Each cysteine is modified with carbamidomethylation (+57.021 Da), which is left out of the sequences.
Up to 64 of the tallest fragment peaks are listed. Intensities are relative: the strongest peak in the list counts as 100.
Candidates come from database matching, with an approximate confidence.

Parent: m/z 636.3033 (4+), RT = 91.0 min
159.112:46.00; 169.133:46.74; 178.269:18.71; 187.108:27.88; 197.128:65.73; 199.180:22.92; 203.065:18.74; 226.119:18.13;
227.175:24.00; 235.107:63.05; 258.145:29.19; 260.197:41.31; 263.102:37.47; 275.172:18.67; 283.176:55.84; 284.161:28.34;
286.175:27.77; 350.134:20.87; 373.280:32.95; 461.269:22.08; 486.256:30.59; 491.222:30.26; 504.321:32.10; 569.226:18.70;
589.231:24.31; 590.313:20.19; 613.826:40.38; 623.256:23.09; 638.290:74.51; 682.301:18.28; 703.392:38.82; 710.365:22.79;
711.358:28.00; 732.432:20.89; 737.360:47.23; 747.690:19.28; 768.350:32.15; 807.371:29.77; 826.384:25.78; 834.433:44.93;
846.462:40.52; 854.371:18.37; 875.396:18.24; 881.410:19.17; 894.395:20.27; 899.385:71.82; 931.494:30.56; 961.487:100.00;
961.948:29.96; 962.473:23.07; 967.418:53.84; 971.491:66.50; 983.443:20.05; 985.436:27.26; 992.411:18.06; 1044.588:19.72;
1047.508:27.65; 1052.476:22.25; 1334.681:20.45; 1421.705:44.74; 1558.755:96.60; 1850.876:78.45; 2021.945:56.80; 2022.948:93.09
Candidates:
1. VSDFATAYEHSSYIHMLESVQK	very high
Chemical formula: C113H168N28O37S
Calculated monoisotopic mass: 2541.1846 Da
Mass error: -0.2 ppm
Intensity explained: 34%
Backbone bonds with an ion: 14 of 21
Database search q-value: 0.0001
Observed mass: 2541.184 Da
Residues whose order the peaks leave open: V1-S2, T6-A7, Y8-E9, S12-I14, S19-V20, Q21-K22
Peak identities: {"y2 +QK": 275.172, "y4 +SV": 461.269, "y5 +E": 590.313, "y6 +L": 703.392, "y7 +M": 834.433, "y8 +H": 971.491, "y8²⁺": 486.256, "y11 +SYI": 1334.681, "y12 +S": 1421.705, "y12²⁺": 711.358, "y13 +H": 1558.755, "y15 +YE": 1850.876, "y17 +TA": 2022.948, "y18²⁺ +A": 1047.508, "y19³⁺ +F": 747.690, "b2 +VS": 187.108, "y2-NH3": 258.145, "a2": 159.112, "internal SDF": 350.134}

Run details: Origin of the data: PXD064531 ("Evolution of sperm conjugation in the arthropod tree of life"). Recorded for this sample: organism: Cuerna striata; material: spermatostyles (pooled from several males); extract: SDS-PAGE gel slice, in-gel tryptic digest; fraction: gel slice 3. The digesting enzyme was trypsin. Mass spectrometer used: Orbitrap Fusion Lumos.